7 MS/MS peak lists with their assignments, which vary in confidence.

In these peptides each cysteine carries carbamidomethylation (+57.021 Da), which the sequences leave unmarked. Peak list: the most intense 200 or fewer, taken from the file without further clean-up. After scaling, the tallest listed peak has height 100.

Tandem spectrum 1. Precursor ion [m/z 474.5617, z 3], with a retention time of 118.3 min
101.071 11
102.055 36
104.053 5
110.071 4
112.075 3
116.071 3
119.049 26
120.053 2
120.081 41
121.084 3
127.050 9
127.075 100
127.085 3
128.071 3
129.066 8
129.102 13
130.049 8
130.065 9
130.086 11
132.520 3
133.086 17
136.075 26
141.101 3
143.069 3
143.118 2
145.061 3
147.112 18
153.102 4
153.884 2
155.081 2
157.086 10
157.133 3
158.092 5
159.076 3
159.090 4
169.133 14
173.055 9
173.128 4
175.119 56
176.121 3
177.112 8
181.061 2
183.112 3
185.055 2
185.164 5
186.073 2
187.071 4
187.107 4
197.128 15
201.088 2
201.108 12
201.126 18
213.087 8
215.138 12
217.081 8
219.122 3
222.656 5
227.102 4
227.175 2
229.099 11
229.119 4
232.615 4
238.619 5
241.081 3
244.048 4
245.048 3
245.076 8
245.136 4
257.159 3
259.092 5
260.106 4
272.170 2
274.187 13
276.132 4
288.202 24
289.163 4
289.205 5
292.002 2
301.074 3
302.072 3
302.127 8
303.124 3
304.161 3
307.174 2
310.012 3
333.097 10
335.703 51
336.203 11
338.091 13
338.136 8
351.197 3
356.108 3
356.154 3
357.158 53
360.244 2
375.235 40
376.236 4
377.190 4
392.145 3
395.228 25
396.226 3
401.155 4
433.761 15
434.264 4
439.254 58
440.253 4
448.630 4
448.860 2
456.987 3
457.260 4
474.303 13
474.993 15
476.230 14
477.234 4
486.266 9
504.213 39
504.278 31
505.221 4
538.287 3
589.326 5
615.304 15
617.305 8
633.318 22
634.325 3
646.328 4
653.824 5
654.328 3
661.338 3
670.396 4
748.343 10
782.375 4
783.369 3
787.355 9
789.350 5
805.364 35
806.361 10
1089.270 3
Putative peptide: PMQFLGDEETVR, confident, 99%
Bond coverage: 9 of 11
Residues whose order the peaks leave open: P1-M2, F4-L5
Peak labels: imm(Q) 101.071, imm(E) 102.055, imm(M) 104.053, imm(F) 120.081, imm(F) M+1 121.084, y1-NH3 158.092, y1 175.119, y1 M+1 176.121, a2 201.108, b2 229.099, y2-NH3 257.159, y2 274.187, b3 357.158, y3 375.235, y3 M+1 376.236, y4-H2O 486.266, y4 504.278, y5-H2O 615.304, b5 617.305, y5 633.318, y5 M+1 634.325, y6 748.343, y7-H2O 787.355, b7 789.350, y7 805.364, y7 M+1 806.361

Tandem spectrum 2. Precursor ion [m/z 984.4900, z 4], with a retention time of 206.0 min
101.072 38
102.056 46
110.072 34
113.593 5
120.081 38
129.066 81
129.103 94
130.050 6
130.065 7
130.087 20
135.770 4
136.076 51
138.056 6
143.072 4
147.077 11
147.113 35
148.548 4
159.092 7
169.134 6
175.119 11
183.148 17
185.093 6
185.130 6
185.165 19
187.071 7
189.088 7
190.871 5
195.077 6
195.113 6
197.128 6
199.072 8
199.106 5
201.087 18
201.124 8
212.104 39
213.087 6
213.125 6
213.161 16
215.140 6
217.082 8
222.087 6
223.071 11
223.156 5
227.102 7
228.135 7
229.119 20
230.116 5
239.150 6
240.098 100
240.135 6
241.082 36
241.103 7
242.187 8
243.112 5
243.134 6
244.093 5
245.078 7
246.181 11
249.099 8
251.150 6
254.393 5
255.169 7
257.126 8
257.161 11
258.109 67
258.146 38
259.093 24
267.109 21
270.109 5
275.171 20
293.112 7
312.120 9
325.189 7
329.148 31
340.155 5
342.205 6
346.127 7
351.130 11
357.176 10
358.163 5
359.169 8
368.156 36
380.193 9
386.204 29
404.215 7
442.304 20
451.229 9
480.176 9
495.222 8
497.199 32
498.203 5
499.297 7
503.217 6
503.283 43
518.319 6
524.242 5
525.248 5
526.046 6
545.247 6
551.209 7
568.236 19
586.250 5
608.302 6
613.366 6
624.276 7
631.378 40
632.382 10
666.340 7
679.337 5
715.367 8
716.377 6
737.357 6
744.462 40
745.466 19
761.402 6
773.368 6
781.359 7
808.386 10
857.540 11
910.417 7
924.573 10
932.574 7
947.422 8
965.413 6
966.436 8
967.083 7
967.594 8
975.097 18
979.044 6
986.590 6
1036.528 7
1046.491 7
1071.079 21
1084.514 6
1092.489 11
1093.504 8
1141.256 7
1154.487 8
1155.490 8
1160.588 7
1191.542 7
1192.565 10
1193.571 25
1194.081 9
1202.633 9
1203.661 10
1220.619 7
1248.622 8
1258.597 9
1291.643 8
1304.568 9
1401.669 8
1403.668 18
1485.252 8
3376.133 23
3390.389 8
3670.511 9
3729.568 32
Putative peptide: EQQEAIEHIDEVQNEIDRLNEQASEEILKVEQK picked at isotope +1, fairly confident, 90%
Bond coverage: 11 of 32
Residues whose order the peaks leave open: E1-Q2, Q3-A5, I6-H8, I9-E25
Peak labels: imm(Q) 101.072, a1 102.056, imm(H) 110.072, y1-H2O 129.103, y1-NH3 130.087, y1 147.113, int(AI) 185.130, int(SE-CO) 189.088, int(SE-H2O) 199.072, int(EA) 201.087, int(ID-CO) 201.124, int(IE-CO) 215.140, int(SE) 217.082, int(HI-CO) 223.156, int(VQ) 228.135, int(ID) 229.119, a2 230.116, b2-H2O 240.098, b2-NH3 241.082, b2-H2O M+1 241.103, int(LK) 242.187, int(IE) 243.134, int(NE) 244.093, int(DE) 245.078, int(EH-H2O) 249.099, int(HI) 251.150, int(QQ) 257.126, y2-H2O 257.161, b2 258.109, y2-NH3 258.146, int(EE) 259.093, int(EH) 267.109, y2 275.171, int(QEA) 329.148, int(SEE) 346.127, int(EVQ) 357.176, int(IDE) 358.163, b3-H2O 368.156, int(IEH) 380.193, y3-H2O 386.204, y3 404.215, int(AIEH) 451.229, int(EHID) 495.222, b4-H2O 497.199, b4-H2O M+1 498.203, y4 503.283, b5-H2O 568.236, b5 586.250, y5-H2O 613.366, y5 631.378, y5 M+1 632.382, y6 744.462, y6 M+1 745.466, y7 857.540, b8-H2O 947.422, y8 986.590, b20-H2O²⁺ 1193.571, b20-H2O²⁺ M+1 1194.081, y21-NH3²⁺ 1248.622, b11-H2O 1304.568, y25²⁺ 1485.252

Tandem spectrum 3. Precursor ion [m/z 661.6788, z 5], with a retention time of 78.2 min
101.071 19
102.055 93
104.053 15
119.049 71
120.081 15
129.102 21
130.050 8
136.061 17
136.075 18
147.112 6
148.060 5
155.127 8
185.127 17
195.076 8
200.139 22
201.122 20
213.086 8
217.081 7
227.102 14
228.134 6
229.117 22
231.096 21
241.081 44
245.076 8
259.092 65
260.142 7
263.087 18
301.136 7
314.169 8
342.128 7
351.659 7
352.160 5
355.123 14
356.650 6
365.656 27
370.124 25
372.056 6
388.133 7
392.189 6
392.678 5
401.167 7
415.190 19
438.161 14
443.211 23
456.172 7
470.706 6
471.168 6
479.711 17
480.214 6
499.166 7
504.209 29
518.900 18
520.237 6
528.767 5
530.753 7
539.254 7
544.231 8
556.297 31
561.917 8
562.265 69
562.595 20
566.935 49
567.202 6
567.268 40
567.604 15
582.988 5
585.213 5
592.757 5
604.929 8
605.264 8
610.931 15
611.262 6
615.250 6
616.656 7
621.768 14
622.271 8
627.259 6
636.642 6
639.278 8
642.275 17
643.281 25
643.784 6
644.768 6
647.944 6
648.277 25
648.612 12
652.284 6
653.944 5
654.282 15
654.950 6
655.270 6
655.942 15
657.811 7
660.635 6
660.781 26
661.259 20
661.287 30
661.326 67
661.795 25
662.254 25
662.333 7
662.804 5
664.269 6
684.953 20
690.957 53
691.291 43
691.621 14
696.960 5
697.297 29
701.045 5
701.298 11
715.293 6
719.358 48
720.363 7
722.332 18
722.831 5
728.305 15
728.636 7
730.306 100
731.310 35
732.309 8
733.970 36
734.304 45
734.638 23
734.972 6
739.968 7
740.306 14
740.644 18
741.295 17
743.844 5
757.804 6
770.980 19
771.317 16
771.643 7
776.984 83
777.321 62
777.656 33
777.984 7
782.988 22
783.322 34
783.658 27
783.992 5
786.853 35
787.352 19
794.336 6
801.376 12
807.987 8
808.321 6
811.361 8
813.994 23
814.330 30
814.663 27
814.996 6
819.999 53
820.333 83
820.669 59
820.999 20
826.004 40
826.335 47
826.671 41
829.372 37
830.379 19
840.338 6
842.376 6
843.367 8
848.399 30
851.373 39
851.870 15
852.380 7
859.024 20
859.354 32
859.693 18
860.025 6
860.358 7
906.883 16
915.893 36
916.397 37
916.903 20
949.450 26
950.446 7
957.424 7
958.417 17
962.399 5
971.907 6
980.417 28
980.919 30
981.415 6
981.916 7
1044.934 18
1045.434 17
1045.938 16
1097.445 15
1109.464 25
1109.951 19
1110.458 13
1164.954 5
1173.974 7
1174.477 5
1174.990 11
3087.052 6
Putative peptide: MKDEPEVEEEEEEEEEEEKEKEEHEK, confident, 99%
Bond coverage: 16 of 25
Residues whose order the peaks leave open: M1-K2, D3-E4, K19-E25
Peak labels: imm(E) 102.055, imm(M) 104.053, y1-H2O 129.102, y1 147.112, b2 260.142, b5²⁺ 301.136, int(DEP) 342.128, b6-H2O²⁺ 356.650, b6²⁺ 365.656, int(EEE-H2O) 370.124, int(EEE) 388.133, b7²⁺ 415.190, b8-H2O²⁺ 470.706, int(DEPE) 471.168, b8²⁺ 479.711, b8²⁺ M+1 480.214, b4 504.209, y8²⁺ 528.767, b9²⁺ 544.231, y14³⁺ 610.931, y14³⁺ M+1 611.262, y15³⁺ 653.944, y10²⁺ 657.811, b11-H2O²⁺ 664.269, y16³⁺ 696.960, y11²⁺ 722.332, y11²⁺ M+1 722.831, b6 730.306, b6 M+1 731.310, b6 M+2 732.309, y17³⁺ 739.968, y17³⁺ M+1 740.306, y17³⁺ M+2 740.644, y18³⁺ 782.988, y18³⁺ M+1 783.322, y18³⁺ M+2 783.658, y18³⁺ M+3 783.992, y12²⁺ 786.853, y12²⁺ M+1 787.352, a7 801.376, b7-H2O 811.361, y19³⁺ 826.004, y19³⁺ M+1 826.335, y19³⁺ M+2 826.671, b7 829.372, b7 M+1 830.379, y13-H2O²⁺ 842.376, y13²⁺ 851.373, y13²⁺ M+1 851.870, y20³⁺ 859.024, y20³⁺ M+1 859.354, y20³⁺ M+2 859.693, y20³⁺ M+3 860.025, y14-H2O²⁺ 906.883, y14²⁺ 915.893, y14²⁺ M+1 916.397, y14²⁺ M+2 916.903, b8 958.417, y15-NH3²⁺ 971.907, y15²⁺ 980.417, y15²⁺ M+1 980.919, y15²⁺ M+2 981.415, y15²⁺ M+3 981.916, y16²⁺ 1044.934, y16²⁺ M+1 1045.434, y16²⁺ M+2 1045.938, y17²⁺ 1109.464, y18²⁺ 1173.974, y18²⁺ M+1 1174.477

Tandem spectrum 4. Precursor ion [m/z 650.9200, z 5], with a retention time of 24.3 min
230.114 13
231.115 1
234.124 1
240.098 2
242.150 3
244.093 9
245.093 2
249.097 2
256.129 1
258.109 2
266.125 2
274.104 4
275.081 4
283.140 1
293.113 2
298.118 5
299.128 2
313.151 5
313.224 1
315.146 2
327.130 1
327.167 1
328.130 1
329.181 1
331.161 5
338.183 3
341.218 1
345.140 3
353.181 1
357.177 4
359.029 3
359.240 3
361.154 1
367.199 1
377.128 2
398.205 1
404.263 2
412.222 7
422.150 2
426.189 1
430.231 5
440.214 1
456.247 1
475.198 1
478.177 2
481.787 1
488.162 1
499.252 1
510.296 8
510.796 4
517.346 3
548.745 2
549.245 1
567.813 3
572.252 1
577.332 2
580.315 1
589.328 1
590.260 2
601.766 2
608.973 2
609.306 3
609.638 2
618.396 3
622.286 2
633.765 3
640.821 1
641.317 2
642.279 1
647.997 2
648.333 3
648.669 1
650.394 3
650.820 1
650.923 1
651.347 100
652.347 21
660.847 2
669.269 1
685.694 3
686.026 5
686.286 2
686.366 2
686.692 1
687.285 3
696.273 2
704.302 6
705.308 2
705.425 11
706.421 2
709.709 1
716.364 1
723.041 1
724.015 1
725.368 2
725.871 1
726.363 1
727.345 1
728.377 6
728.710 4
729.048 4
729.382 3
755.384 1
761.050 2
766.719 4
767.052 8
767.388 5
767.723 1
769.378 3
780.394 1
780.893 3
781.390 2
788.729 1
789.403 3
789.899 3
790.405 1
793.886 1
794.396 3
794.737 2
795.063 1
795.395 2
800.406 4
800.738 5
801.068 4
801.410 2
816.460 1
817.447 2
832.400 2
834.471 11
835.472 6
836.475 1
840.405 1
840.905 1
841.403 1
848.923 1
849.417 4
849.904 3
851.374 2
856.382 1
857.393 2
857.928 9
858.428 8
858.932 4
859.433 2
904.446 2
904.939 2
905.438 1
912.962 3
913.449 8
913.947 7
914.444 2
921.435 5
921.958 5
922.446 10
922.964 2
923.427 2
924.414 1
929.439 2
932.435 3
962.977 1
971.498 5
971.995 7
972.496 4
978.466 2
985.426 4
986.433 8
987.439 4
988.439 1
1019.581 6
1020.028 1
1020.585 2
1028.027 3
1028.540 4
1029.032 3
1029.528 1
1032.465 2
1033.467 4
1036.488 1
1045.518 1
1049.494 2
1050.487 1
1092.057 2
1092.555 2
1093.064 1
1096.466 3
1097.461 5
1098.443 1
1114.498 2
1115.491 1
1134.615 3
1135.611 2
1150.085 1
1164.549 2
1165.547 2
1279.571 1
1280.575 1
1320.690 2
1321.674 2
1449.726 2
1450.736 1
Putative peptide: TQTVCNFTDGALVQHQEWDGKESTITRK picked at isotope +1, fairly confident, 90%
Bond coverage: 23 of 27
Residues whose order the peaks leave open: T1-Q2, G10-A11, T26-K28
Peak labels: b2 230.114, b2 M+1 231.115, int(QE-H2O) 240.098, int(GAL) 242.150, int(DGA) 244.093, int(DGA) M+1 245.093, int(QE) 258.109, int(QH) 266.125, int(TDG) 274.104, int(CN) 275.081, b3-H2O 313.151, int(QTV) 329.181, b3 331.161, int(LVQ) 341.218, int(TDGA) 345.140, int(DGAL) 357.177, int(TVC) 361.154, y3 404.263, b4-H2O 412.222, int(CNF) 422.150, b4 430.231, int(TVCN) 475.198, y8²⁺ 481.787, y9²⁺ 510.296, y9²⁺ M+1 510.796, y4 517.346, y10²⁺ 567.813, b5-H2O 572.252, b5 590.260, y5 618.396, y16³⁺ 647.997, y16³⁺ M+1 648.333, y16³⁺ M+2 648.669, y11²⁺ 660.847, y17³⁺ 685.694, y17³⁺ M+1 686.026, b6-H2O 686.286, y17³⁺ M+2 686.366, b6-NH3 687.285, b6 704.302, b6 M+1 705.308, y6 705.425, y12-H2O²⁺ 716.364, y12²⁺ 725.368, y12²⁺ M+1 725.871, y19³⁺ 728.377, y19³⁺ M+1 728.710, y19³⁺ M+2 729.048, y19³⁺ M+3 729.382, y20³⁺ 766.719, y20³⁺ M+1 767.052, y20³⁺ M+2 767.388, y20³⁺ M+3 767.723, y13-H2O²⁺ 780.394, y13-NH3²⁺ 780.893, y13-NH3²⁺ M+1 781.390, y13²⁺ 789.403, y13²⁺ M+1 789.899, y13²⁺ M+2 790.405, y21³⁺ 800.406, y21³⁺ M+1 800.738, y21³⁺ M+2 801.068, y21³⁺ M+3 801.410, y7-H2O 816.460, y7-NH3 817.447, y7 834.471, y7 M+1 835.472, y7 M+2 836.475, y14-H2O²⁺ 848.923, y22³⁺ 849.417, b7 851.374, y14²⁺ 857.928, y14²⁺ M+1 858.428, y14²⁺ M+2 858.932, y14²⁺ M+3 859.433, y15-H2O²⁺ 912.962, y15-NH3²⁺ 913.449, y15-NH3²⁺ M+1 913.947, y15-NH3²⁺ M+2 914.444, y15²⁺ 921.958, y16-NH3²⁺ 962.977, y16²⁺ 971.498, y16²⁺ M+1 971.995, y16²⁺ M+2 972.496, y9 1019.581, y9 M+1 1020.585, y17²⁺ 1028.027, y19²⁺ 1092.057, y19²⁺ M+1 1092.555, y19²⁺ M+2 1093.064, y10 1134.615, y10 M+1 1135.611, y11 1320.690, y23-H2O²⁺ 1321.674, y12 1449.726, y12 M+1 1450.736

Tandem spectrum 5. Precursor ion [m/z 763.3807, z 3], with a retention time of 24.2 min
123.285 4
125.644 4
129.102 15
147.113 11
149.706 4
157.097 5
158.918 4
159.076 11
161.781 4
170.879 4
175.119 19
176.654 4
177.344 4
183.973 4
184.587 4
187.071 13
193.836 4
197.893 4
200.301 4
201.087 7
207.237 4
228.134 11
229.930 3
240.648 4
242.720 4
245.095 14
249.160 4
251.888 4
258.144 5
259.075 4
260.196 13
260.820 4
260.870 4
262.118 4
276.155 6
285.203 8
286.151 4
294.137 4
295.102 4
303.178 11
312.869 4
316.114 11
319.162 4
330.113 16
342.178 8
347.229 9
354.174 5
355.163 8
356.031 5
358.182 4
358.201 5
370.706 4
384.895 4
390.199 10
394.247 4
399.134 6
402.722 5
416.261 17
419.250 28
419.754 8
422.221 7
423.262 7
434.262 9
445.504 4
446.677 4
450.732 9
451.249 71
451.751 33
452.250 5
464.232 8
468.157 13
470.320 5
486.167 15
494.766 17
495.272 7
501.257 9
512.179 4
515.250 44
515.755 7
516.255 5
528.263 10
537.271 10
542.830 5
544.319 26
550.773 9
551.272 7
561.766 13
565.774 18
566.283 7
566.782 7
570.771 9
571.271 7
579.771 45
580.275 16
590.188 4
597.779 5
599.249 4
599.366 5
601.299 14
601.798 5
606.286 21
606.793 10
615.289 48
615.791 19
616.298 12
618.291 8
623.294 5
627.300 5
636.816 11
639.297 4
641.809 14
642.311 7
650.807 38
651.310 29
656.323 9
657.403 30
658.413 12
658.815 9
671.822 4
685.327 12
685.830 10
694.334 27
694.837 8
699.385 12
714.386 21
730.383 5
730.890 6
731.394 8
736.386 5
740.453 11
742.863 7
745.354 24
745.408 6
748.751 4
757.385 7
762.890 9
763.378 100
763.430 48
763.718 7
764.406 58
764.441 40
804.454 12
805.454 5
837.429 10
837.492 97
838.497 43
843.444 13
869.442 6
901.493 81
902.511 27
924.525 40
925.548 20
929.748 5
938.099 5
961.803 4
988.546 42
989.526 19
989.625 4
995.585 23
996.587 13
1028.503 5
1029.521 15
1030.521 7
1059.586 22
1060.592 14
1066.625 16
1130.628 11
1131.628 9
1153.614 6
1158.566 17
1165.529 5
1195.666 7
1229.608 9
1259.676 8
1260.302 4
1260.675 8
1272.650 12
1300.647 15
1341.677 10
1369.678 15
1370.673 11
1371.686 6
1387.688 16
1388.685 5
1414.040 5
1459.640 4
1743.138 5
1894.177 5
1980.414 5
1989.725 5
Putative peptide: RKGKEDEGEEAASPM[Oxidation]LQIQR, confident, 99%
Bond coverage: 17 of 19
Residues whose order the peaks leave open: R1-K2, G3-K4
Peak labels: y1 175.119, b2 285.203, y2-NH3 286.151, y2 303.178, int(EGE) 316.114, int(PM[Oxidation]L) 358.182, y6²⁺ 402.722, y3 416.261, y7-CH4SO²⁺ 419.250, y7-CH4SO²⁺ M+1 419.754, b7²⁺ 422.221, b8²⁺ 450.732, y7²⁺ 451.249, y7²⁺ M+1 451.751, y7²⁺ M+2 452.250, b4 470.320, y8²⁺ 494.766, y8²⁺ M+1 495.272, b9²⁺ 515.250, b9²⁺ M+1 515.755, b9²⁺ M+2 516.255, y4 544.319, b10-H2O²⁺ 570.771, b10-H2O²⁺ M+1 571.271, b10²⁺ 579.771, b10²⁺ M+1 580.275, b5 599.366, b11-H2O²⁺ 606.286, b11²⁺ 615.289, b11²⁺ M+1 615.791, b11²⁺ M+2 616.298, b12-H2O²⁺ 641.809, b12-H2O²⁺ M+1 642.311, b12²⁺ 650.807, b12²⁺ M+1 651.310, y5 657.403, b13-H2O²⁺ 685.327, b13-H2O²⁺ M+1 685.830, b13²⁺ 694.334, b13²⁺ M+1 694.837, b6 714.386, precursor-H2O³⁺ 757.385, precursor³⁺ 763.378, precursor³⁺ M+1 763.718, y7-CH4SO 837.492, y7-CH4SO M+1 838.497, y7 901.493, y8-CH4SO 924.525

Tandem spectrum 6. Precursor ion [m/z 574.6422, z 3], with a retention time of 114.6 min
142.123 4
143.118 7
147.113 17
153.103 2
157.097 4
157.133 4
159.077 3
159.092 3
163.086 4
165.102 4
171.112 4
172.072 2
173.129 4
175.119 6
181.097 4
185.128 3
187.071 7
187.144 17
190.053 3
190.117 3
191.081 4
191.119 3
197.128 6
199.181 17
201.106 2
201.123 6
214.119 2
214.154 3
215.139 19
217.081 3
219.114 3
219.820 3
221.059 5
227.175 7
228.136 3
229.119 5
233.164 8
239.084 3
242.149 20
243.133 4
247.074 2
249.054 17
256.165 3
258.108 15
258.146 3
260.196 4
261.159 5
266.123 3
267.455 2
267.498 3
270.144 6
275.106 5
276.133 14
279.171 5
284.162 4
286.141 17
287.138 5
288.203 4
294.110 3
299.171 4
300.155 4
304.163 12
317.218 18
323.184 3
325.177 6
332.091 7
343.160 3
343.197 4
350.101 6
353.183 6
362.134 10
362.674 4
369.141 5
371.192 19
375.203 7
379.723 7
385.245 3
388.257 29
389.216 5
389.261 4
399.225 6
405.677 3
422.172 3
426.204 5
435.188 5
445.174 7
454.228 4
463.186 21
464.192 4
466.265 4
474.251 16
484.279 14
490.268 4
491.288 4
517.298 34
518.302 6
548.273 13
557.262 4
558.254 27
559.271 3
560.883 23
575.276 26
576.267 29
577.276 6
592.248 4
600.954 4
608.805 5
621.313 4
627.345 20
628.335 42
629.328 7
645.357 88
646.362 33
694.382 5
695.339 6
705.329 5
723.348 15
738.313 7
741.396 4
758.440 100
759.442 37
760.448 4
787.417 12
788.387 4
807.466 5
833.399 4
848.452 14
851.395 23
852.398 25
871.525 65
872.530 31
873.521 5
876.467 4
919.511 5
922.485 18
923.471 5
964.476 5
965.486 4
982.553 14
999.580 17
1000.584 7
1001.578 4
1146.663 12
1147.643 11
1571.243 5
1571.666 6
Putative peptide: ITSCIFQ[Deamidated]LLQEAGIK, confident, 99%
Bond coverage: 11 of 14
Residues whose order the peaks leave open: I1-T2, C4-I5, F6-Q7
Peak labels: int(GI-CO) 143.118, y1 147.113, int(GI) 171.112, a2 187.144, b2-H2O 197.128, int(LL-CO) 199.181, int(LQ-CO) 214.154, b2 215.139, int(LL) 227.175, int(IF-CO) 233.164, int(LQ) 242.149, int(Q[Deamidated]L) 243.133, int(QE) 258.108, y2 260.196, int(IF) 261.159, b3-H2O 284.162, y3 317.218, y6²⁺ 323.184, int(LQE-H2O) 353.183, int(LQE) 371.192, y7²⁺ 379.723, y4 388.257, y4 M+1 389.261, y12³⁺ 474.251, int(Q[Deamidated]LLQ) 484.279, y5 517.298, y5 M+1 518.302, y6-H2O 627.345, y6-NH3 628.335, y6 645.357, y6 M+1 646.362, y7 758.440, y7 M+1 759.442, y7 M+2 760.448, b7 851.395, b7 M+1 852.398, y8 871.525, y8 M+1 872.530, b8 964.476, b8 M+1 965.486, y9-H2O 982.553, y10 1147.643

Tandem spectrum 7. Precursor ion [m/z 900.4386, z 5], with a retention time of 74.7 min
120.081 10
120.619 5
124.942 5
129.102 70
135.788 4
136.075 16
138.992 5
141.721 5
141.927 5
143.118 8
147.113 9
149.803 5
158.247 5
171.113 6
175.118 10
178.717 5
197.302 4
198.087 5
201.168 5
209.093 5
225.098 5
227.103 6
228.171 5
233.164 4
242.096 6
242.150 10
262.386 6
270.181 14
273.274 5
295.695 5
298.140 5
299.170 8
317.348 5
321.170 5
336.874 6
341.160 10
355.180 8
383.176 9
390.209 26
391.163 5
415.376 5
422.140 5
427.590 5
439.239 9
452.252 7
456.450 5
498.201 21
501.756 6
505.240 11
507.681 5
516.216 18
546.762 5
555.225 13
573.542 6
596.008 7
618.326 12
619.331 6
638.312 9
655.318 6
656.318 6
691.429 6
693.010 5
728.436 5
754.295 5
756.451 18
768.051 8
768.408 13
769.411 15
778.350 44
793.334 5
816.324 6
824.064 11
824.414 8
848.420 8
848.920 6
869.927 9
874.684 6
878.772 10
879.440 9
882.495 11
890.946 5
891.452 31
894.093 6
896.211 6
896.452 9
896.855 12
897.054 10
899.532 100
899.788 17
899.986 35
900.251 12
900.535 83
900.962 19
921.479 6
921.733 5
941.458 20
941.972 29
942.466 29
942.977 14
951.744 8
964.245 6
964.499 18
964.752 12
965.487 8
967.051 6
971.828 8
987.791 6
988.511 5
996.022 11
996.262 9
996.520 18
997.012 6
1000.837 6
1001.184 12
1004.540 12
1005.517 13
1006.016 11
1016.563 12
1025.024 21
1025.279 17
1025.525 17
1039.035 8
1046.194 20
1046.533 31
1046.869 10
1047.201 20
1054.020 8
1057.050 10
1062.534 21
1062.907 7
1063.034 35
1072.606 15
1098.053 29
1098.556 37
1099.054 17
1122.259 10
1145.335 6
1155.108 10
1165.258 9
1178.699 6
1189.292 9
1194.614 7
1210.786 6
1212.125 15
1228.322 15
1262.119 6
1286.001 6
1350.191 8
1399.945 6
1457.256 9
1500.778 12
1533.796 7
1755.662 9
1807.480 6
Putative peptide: CLKDGAGDVAFVKHSTIFEN[Deamidated]LANKADRDQYELLCLDNTR, tentative, 40%; else CLKDGAGDVAFVKHSTIFENLAN[Deamidated]KADRDQYELLCLDNTR, doubtful, 10%; else CLKDGAGDVAFVKHSTIFENLANKADRDQYELLCLDNTR picked at isotope +1, doubtful, 10%
Peak labels for the leading candidate: imm(F) 120.081, imm(Y) 136.075, y1 175.118, y3 390.209, y4 505.240, y5 618.326, y5 M+1 619.331, y6 778.350, y13²⁺ 848.420, y13²⁺ M+1 848.920, y7 891.452, precursor-H2O⁵⁺ 896.855, precursor-NH3⁵⁺ 897.054, y15²⁺ 941.458, b18-NH3²⁺ 965.487, y24³⁺ 971.828, y25³⁺ 1000.837, y8 1004.540, y16²⁺ 1005.517, y16²⁺ M+1 1006.016, y17-NH3²⁺ 1054.020, y17²⁺ 1062.534, y17²⁺ M+1 1063.034, y18²⁺ 1098.053, y18²⁺ M+1 1098.556, y18²⁺ M+2 1099.054

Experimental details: Sampled organism(s): Homo sapiens. Peptides were generated by digestion with trypsin. The experiment used HCD for fragmentation.